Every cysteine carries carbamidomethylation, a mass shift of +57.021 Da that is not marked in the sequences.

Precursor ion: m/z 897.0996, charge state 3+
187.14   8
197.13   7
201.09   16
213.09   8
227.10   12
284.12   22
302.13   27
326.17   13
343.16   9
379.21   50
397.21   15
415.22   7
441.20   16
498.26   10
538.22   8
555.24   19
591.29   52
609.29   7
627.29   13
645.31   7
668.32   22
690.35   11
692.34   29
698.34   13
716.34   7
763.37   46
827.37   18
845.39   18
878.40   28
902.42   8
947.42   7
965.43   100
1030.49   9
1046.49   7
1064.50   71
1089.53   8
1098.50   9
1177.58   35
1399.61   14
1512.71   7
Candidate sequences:
* AETITEAEPEVDNLLVSDATPDGFR 0.99
Chemical formula: C115H181N29O45
Cleavages seen: 15 of 24
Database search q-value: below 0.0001
Protein match: Tenascin (Tnc, Q80YX1)
Measured neutral mass: 2688.277 Da
Fragment ions: y(9) at 965.43 | y(10) at 1064.50 | y(5) at 591.29 | y(3) at 379.21 | y(7) at 763.37 | y(11) at 1177.58 | y(6) at 692.34 | y(8) at 878.40 | b(3) at 302.13 | int PEVDNL at 668.32 | b(3)-H2O at 284.12 | int PEVDN at 555.24 | b(8) at 845.39 | b(8)-H2O at 827.37 | int PEVD at 441.20 | b(2) at 201.09 | b(4)-H2O at 397.21 | b(13) at 1399.61 | int PEV at 326.17 | b(7)-H2O at 698.34 | int EP at 227.10 | b(5)-H2O at 498.26 | int DNL at 343.16 | int PD at 213.09 | b(6) at 645.31 | y(9)-H2O at 947.42 | b(4) at 415.22 | b(7) at 716.34 | y(10)-H2O at 1046.49 | b(14) at 1512.71

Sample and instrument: The sample was prepared from Mus musculus. Recorded for this sample: material: whole brain; genotype: wild type (Grb2 fl/fl control). The proteins underwent trypsin digestion. The peptide ions were fragmented by HCD; the mass spectrometer was Q Exactive Plus.